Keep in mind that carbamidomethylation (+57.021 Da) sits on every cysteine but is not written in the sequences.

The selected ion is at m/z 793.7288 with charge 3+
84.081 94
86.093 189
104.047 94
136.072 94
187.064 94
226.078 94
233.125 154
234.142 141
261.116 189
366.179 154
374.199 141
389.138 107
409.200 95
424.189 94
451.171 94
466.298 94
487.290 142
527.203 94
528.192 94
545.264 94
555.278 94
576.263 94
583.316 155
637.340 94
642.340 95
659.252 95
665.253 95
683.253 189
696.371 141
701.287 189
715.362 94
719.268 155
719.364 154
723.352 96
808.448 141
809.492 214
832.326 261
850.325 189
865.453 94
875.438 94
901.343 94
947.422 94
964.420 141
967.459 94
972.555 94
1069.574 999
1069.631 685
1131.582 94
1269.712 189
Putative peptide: QEGETSSMIFSIPYIISYVSK (confidence 0.90)
Modified residues: none | Chemical formula: C108H167N23O35S | Precursor error: -2.9 ppm | Share of listed intensity explained: 39% | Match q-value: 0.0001 | Measured neutral mass: 2378.165 Da
Labelled peaks: 1069.574 [y9]; 832.326 [b8-H2O]; 809.492 [y7]; 1269.712 [y11]; 701.287 [b7-H2O]; 850.325 [b8]; 583.316 [y5]; 487.290 [IPYI internal]; 234.142 [y2]; 84.081 [imm(K-NH3)]; 527.203 [b5-H2O]; 528.192 [b5-NH3]; 865.453 [y15-H2O^2]; 972.555 [y8]

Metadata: The sample originates from Homo sapiens. Tryptic digest of 4 µg cell lysate injected directly onto a 2 m, 100 µm i.d. monolithic silica C18 capillary column; 8 h gradient at 500 nL/min; TripleTOF 5600. Conditions of this sample: strain: 201B7 induced pluripotent stem cell line (passage 32); material: cell lysate tryptic digest. The digestion used trypsin. The mass spectrometer used for acquisition was TripleTOF 5600.